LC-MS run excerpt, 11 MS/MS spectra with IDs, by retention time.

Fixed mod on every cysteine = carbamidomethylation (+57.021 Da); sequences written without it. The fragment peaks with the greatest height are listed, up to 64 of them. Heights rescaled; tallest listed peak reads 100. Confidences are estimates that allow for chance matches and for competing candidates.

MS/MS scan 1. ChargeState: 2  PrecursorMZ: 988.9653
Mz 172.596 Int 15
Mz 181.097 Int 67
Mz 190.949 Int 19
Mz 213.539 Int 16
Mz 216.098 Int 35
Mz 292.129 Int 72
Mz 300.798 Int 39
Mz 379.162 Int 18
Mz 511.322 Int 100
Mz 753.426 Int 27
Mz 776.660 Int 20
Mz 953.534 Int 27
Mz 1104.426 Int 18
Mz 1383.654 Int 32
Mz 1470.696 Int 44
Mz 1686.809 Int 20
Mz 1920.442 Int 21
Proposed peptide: YQSQSGEDESLNQPGPIK, 0.90
Fragment annotation: 511.322 = y5, 292.129 = b2, 1470.696 = y14, 216.098 = int. QS, 1383.654 = y13, 953.534 = y9, 753.426 = y7, 379.162 = b3

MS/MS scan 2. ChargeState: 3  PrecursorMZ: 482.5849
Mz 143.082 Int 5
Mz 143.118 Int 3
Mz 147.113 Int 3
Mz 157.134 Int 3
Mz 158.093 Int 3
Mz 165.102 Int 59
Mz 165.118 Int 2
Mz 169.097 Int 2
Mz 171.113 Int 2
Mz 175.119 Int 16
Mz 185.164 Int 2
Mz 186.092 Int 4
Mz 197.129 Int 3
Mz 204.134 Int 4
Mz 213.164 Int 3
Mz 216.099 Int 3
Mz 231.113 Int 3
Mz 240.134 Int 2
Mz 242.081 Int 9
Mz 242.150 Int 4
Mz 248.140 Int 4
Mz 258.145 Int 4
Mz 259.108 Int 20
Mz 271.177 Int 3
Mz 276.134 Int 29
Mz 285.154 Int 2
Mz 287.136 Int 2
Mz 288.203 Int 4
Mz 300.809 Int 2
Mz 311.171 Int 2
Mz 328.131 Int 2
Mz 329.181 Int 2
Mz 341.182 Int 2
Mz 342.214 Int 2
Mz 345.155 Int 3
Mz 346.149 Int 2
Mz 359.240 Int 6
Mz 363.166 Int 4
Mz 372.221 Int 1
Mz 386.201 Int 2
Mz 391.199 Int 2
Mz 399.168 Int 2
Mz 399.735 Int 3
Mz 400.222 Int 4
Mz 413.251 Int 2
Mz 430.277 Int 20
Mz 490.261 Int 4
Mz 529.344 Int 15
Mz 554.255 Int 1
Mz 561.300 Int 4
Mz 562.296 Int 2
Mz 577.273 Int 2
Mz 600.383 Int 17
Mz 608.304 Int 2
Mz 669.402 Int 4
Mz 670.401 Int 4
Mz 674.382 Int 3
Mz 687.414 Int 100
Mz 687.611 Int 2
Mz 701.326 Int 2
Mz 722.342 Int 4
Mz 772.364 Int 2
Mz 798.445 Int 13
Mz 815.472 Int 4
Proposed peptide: [-17.0265]-QKQDAFALASQQK, 0.90
Fragment annotation: 258.145 = y2-NH3, 561.300 = y5, 490.261 = y4, 147.113 = y1, 674.382 = y6, 772.364 = b7, 329.181 = y6-NH3^2, 240.134 = b2, 701.326 = b6, 386.201 = y3-NH3, 554.255 = b5
Apparently also in the isolation window: FQSAVAALR (2+, m/z 481.78): 175.119 = y1, 276.134 = b2, 288.203 = y2, 359.240 = y3, 363.166 = b3, 430.277 = y4, 529.344 = y5, 600.383 = y6, 687.414 = y7, 815.472 = y8

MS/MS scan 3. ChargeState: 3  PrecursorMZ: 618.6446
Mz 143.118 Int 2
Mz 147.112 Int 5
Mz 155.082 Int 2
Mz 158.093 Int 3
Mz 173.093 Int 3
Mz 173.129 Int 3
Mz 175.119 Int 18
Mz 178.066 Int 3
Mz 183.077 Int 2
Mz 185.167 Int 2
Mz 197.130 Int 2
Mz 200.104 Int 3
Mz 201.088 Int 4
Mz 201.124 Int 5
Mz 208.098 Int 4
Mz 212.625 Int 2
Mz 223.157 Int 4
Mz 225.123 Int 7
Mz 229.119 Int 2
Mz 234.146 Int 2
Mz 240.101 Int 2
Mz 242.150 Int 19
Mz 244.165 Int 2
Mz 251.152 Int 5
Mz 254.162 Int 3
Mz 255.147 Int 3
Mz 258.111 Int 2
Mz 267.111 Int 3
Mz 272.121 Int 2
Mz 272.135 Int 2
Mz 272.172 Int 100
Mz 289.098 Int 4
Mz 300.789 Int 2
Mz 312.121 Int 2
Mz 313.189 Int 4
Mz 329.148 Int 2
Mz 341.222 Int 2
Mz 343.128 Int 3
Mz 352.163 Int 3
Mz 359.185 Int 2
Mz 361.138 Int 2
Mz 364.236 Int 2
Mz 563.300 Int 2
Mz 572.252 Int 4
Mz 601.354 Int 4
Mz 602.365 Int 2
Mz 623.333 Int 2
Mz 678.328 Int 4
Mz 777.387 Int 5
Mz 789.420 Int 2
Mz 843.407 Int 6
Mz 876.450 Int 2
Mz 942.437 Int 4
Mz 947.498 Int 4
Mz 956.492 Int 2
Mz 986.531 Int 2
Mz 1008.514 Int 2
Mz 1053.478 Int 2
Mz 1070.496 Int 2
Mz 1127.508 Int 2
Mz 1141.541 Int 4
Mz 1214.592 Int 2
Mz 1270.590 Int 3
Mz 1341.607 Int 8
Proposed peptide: LQAEAQEQLGYHVDPR, 0.90
Fragment annotation: 272.172 = y2, 242.150 = b2, 175.119 = y1, 225.123 = b2-NH3, 843.407 = y7, 201.088 = int. AE, 313.189 = b3, 158.093 = y1-NH3, 255.147 = y2-NH3, 200.104 = int. QA, 173.093 = int. AE-CO, 254.162 = y2-H2O, 352.163 = int. HVD, 329.148 = int. QAE, 623.333 = y5, 258.111 = int. QE, 956.492 = y8, 183.077 = int. AE-H2O, 1214.592 = b11-NH3

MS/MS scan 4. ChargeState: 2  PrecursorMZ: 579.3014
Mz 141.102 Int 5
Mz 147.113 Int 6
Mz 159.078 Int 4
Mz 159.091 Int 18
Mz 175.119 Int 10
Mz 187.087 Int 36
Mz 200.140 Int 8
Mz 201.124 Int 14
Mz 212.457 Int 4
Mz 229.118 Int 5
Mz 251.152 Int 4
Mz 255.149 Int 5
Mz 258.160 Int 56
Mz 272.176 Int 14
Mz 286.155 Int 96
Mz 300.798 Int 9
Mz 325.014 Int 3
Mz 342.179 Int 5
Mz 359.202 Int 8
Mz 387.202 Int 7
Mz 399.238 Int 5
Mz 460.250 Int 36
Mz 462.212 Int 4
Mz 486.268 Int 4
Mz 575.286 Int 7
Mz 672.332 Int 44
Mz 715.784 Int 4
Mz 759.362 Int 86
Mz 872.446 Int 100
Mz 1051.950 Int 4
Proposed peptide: VWISPDTPSR, 0.99
Fragment annotation: 872.446 = y8, 286.155 = b2, 759.362 = y7, 258.160 = a2, 672.332 = y6, 460.250 = y4, 159.091 = immonium W, 201.124 = int. IS, 175.119 = y1, 359.202 = y3, 387.202 = int. WIS, 342.179 = y3-NH3, 399.238 = b3, 486.268 = b4

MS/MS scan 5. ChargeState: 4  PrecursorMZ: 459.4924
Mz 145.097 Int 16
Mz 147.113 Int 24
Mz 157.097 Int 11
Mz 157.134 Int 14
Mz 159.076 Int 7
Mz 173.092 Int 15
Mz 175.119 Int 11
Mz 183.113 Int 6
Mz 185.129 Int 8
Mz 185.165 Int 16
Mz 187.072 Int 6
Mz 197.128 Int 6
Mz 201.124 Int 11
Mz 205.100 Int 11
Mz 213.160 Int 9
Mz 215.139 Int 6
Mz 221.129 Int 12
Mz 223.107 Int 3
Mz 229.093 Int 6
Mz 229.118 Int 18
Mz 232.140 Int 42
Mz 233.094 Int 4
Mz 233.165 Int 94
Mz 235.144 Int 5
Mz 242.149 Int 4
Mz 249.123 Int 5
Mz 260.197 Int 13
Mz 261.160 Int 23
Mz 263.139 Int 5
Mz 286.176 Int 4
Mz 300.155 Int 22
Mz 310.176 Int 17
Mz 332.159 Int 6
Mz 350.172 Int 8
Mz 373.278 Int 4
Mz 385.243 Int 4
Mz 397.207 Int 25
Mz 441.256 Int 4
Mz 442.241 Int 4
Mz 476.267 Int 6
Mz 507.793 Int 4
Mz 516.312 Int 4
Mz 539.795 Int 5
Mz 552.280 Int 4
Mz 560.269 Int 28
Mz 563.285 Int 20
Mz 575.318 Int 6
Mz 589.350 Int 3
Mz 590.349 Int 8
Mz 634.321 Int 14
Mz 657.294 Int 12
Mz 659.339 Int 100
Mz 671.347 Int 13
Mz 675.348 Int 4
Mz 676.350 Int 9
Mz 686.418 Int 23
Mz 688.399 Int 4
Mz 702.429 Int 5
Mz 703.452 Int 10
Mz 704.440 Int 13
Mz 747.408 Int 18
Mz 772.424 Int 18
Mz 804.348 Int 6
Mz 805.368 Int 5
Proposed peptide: LDALQDTGM[+15.9949]NHHLLLK, 0.90
Fragment annotation: 147.113 = y1, 300.155 = b3, 229.118 = b2, 260.197 = y2, 201.124 = a2, 539.795 = y9^2, 373.278 = y3, 507.793 = y9-CH4SO^2

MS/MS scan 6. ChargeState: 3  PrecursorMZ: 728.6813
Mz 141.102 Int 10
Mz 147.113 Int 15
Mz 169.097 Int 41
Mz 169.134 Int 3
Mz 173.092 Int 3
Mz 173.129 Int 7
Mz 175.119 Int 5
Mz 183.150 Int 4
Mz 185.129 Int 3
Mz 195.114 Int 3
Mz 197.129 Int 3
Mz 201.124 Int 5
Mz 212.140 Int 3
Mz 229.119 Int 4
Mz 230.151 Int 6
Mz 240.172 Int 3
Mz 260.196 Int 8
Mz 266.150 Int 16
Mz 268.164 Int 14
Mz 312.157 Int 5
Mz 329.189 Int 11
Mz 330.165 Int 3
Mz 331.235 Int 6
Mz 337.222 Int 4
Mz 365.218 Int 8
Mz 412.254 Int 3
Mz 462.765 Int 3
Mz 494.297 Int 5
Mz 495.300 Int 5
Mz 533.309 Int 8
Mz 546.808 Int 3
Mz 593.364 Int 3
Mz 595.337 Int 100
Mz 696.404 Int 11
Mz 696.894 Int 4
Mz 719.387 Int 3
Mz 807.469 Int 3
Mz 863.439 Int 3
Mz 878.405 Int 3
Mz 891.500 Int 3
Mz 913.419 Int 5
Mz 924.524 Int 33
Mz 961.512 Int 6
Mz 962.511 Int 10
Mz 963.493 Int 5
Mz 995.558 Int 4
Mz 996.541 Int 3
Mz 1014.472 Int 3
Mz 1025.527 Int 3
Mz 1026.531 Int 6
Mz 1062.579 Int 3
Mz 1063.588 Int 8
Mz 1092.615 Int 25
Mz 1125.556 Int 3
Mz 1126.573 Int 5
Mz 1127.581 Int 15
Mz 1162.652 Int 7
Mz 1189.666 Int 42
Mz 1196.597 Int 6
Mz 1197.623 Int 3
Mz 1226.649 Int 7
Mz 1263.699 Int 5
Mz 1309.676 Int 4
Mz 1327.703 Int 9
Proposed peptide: LDTVDVDSPDLTSTCHVPGR, 0.90
Fragment annotation: 1127.581 = y10, 329.189 = y3, 201.124 = a2, 175.119 = y1, 312.157 = b3-H2O, 913.419 = y8, 229.119 = b2, 1014.472 = y9, 878.405 = y16^2, 330.165 = b3
Apparently also in the isolation window: KTVTAM[+15.9949]DVVYALK (2+, m/z 727.90): 147.113 = y1, 230.151 = b2, 260.196 = y2, 331.235 = y3, 494.297 = y4, 593.364 = y5, 1025.527 = y9, 1126.573 = y10

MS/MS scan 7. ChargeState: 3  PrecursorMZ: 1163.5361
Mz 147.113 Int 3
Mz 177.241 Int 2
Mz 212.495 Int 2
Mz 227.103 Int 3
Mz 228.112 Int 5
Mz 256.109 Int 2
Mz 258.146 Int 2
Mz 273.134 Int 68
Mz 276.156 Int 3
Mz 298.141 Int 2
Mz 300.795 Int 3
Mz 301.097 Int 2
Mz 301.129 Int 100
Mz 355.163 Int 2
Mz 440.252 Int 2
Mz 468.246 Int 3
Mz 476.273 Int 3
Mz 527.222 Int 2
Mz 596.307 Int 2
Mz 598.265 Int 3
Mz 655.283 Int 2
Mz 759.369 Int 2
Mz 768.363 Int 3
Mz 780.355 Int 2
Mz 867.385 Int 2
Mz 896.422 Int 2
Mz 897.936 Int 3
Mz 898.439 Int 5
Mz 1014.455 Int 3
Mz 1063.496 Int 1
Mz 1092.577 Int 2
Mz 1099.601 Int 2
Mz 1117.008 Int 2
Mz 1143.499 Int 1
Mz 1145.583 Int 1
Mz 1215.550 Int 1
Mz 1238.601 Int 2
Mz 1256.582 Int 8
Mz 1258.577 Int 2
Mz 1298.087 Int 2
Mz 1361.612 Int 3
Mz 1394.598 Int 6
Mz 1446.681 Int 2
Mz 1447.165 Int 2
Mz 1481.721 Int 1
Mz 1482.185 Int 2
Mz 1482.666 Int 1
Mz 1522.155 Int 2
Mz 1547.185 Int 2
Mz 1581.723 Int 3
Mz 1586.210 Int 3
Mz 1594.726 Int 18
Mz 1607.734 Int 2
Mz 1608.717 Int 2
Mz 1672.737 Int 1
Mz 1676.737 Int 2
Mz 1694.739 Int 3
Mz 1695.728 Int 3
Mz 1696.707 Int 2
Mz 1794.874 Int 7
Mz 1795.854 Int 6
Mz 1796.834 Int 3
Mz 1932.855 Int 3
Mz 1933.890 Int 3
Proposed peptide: HYPEAGIQYSSSTTGDGRPLDIEFSGSCSLEK, 0.99
Fragment annotation: 301.129 = b2, 273.134 = a2, 1594.726 = y30^2, 1256.582 = y11, 1794.874 = y16, 898.439 = y16^2 13C, 1695.728 = b16 13C, 1581.723 = y14, 1014.455 = y9, 147.113 = y1, 897.936 = y16^2, 227.103 = int. PE, 276.156 = y2, 476.273 = y4, 598.265 = b5, 468.246 = int. PEAGI, 768.363 = b7, 1694.739 = b16, 1586.210 = y30-NH3^2, 1117.008 = b21^2, 655.283 = b6, 298.141 = int. PEA, 1676.737 = b16-H2O, 896.422 = b8, 527.222 = b4, 780.355 = y7, 258.146 = y2-H2O, 355.163 = int. PEAG, 596.307 = int. PEAGIQ, 867.385 = y8, 1215.550 = y23^2, 1143.499 = y10, 1063.496 = y30^3

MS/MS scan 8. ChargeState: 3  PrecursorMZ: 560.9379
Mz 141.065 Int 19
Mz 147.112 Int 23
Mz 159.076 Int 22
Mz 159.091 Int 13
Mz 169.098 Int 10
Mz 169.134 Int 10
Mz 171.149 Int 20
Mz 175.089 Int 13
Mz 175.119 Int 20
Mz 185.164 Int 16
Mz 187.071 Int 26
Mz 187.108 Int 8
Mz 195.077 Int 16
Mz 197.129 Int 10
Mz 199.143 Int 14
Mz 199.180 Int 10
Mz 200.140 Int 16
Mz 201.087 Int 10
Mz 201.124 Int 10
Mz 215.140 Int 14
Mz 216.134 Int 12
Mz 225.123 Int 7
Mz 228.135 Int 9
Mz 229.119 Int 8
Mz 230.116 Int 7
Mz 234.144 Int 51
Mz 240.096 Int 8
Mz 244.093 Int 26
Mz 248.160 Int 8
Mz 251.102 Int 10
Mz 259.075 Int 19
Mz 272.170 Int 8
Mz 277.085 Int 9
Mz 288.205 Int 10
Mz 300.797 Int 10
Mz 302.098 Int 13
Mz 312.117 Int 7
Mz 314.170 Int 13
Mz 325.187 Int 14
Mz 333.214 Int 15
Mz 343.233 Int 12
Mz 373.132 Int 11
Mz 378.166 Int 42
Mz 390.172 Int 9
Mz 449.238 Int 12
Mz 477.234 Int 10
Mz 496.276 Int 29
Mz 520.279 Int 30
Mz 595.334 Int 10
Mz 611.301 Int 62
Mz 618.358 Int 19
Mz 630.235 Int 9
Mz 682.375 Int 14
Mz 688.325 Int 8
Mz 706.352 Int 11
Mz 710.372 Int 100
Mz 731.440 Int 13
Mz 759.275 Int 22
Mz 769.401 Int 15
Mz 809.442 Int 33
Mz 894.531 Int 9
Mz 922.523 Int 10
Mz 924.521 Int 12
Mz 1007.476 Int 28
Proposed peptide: GEDQEAELVVDYVSK, 0.99
Fragment annotation: 710.372 = y6, 611.301 = y5, 234.144 = y2, 378.166 = int. VDY, 809.442 = y7, 496.276 = y4, 187.071 = b2, 147.112 = y1, 759.275 = b7, 159.076 = a2, 333.214 = y3, 314.170 = int. AEL, 302.098 = b3, 216.134 = y2-H2O, 477.234 = int. VVDY, 922.523 = y8, 630.235 = b6

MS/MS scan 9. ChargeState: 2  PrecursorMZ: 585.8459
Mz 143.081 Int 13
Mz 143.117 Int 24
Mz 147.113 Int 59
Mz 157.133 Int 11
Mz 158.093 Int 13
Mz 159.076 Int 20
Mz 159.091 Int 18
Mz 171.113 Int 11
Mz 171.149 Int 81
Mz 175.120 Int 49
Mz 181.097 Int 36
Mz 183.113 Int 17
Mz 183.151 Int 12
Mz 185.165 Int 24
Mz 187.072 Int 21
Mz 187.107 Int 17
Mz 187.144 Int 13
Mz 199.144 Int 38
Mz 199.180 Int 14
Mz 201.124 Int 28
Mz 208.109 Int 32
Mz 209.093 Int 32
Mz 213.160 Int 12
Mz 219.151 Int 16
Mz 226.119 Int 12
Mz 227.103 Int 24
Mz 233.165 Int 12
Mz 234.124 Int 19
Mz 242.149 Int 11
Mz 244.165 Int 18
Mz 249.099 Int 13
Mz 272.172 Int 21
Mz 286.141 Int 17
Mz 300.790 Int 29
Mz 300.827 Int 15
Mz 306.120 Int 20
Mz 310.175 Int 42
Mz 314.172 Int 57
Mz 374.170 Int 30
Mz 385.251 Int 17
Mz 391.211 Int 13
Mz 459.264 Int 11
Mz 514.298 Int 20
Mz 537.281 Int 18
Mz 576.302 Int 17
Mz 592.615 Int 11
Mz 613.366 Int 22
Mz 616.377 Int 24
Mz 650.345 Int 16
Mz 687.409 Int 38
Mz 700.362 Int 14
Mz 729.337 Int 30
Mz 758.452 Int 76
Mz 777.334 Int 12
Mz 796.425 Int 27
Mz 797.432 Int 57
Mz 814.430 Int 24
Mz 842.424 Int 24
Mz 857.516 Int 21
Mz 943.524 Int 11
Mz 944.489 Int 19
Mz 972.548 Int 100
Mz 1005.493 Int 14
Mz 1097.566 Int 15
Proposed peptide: VVDVAASLAGLR, 0.99
Fragment annotation: 972.548 = y10, 171.149 = a2, 758.452 = y8, 314.172 = b3, 175.120 = y1, 687.409 = y7, 199.144 = b2, 616.377 = y6, 857.516 = y9, 286.141 = int. DVA, 158.093 = y1-NH3, 242.149 = int. VAA

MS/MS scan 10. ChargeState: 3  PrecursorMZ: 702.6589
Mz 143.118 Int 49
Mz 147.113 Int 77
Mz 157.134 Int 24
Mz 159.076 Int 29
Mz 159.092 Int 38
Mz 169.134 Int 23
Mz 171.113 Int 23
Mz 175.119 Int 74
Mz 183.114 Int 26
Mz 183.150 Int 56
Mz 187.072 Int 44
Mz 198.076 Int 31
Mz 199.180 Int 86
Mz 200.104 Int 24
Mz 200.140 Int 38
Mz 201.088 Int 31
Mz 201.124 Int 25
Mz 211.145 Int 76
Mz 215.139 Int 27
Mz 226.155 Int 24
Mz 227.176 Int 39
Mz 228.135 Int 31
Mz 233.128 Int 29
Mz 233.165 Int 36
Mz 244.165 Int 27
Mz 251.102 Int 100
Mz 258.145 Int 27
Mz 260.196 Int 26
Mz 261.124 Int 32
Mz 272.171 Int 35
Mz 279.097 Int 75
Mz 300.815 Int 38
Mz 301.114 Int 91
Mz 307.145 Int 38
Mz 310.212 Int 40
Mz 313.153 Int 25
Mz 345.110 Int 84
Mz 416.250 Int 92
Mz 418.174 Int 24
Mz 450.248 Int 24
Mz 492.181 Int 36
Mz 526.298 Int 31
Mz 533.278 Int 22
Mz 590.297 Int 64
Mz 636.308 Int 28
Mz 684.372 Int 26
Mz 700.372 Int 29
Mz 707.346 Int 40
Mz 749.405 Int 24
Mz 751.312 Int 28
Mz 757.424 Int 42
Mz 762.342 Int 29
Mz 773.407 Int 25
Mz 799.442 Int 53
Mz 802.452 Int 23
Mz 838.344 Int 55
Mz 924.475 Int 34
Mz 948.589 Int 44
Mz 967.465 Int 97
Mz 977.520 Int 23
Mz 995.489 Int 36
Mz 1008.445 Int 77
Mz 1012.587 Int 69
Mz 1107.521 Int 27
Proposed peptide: DANLPAGSMAAVGLSWEECK, 0.90
Fragment annotation: 301.114 = b3, 1008.445 = y8, 147.113 = y1, 838.344 = y6, 187.072 = b2, 307.145 = y2, 159.092 = immonium W, 159.076 = a2, 751.312 = y5, 1107.521 = y9, 418.174 = y3-H2O

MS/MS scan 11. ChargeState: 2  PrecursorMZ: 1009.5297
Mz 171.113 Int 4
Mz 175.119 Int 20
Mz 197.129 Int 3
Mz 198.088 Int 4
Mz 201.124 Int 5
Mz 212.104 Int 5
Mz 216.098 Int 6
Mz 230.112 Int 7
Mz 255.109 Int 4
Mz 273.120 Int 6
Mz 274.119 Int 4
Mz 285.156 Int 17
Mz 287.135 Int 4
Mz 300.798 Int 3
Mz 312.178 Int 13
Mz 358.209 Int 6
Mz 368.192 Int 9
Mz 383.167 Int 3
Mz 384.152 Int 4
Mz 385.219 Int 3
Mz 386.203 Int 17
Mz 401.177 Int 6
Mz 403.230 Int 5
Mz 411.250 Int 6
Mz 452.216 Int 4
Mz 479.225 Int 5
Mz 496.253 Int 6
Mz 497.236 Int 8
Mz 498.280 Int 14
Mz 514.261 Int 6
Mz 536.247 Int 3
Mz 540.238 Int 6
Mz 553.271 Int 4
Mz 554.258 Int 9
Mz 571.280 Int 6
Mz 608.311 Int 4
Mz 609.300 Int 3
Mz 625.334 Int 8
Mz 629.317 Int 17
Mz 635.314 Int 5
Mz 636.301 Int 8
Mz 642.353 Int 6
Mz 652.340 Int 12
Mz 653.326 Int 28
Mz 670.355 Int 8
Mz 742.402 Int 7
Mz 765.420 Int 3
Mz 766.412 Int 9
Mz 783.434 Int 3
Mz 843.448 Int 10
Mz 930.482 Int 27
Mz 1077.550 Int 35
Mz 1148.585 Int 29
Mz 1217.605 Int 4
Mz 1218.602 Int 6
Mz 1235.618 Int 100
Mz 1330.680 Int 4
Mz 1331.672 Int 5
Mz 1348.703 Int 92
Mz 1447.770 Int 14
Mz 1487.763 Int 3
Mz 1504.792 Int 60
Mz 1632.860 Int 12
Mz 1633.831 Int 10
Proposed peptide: LGNTQGVISAFSTIMSVHR, 0.99
Fragment annotation: 1235.618 = y11, 1348.703 = y12, 1504.792 = y14, 1077.550 = y9, 1148.585 = y10, 653.326 = b7-NH3, 930.482 = y8, 175.119 = y1, 386.203 = b4, 629.317 = y5, 285.156 = b3, 1447.770 = y13, 498.280 = y4, 312.178 = y2, 1632.860 = y15, 652.340 = b7-H2O, 843.448 = y7, 766.412 = b8-NH3, 554.258 = b6-NH3, 368.192 = b4-H2O, 670.355 = b7, 497.236 = b5-NH3, 230.112 = int. TQ, 742.402 = y6, 514.261 = b5, 496.253 = b5-H2O, 401.177 = int. GNTQ, 358.209 = a4, 216.098 = int. NT, 571.280 = b6, 273.120 = int. GNT, 411.250 = y3, 642.353 = a7, 1218.602 = y11-NH3, 1331.672 = y12-NH3, 201.124 = int. IS, 212.104 = int. TQ-H2O, 171.113 = b2, 255.109 = int. GNT-H2O, 553.271 = b6-H2O, 287.135 = int. TQG, 1217.605 = y11-H2O, 198.088 = int. NT-H2O, 1330.680 = y12-H2O, 765.420 = b8-H2O, 1487.763 = y14-NH3, 783.434 = b8

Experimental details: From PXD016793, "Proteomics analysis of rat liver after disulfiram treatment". Biological source: Rattus norvegicus. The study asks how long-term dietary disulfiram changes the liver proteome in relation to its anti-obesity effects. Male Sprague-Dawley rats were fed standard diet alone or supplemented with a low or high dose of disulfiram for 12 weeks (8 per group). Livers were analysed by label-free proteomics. Recorded for this sample: strain: Sprague-Dawley; material: liver; treatment: disulfiram; dose: 100 mg/kg body weight; medium: standard diet; time: 12 weeks. Protein cleavage by trypsin. Instrument: Q Exactive; fragmentation: HCD.